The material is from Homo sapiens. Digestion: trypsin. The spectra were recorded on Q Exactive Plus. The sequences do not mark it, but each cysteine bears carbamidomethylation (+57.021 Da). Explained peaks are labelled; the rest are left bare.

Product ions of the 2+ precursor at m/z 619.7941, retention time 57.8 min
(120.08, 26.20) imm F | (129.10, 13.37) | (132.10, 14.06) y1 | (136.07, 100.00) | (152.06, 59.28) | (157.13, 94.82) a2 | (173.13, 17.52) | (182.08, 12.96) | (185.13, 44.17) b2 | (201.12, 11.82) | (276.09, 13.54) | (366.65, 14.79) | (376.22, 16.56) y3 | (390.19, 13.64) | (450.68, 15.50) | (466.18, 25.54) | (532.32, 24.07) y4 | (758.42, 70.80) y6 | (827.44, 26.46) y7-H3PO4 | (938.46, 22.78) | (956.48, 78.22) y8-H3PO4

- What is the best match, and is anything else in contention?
  ALES(ph)PERPFL, 99%

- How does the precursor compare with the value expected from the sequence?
  The error is -0.6 ppm relative to the theoretical m/z of 619.7945.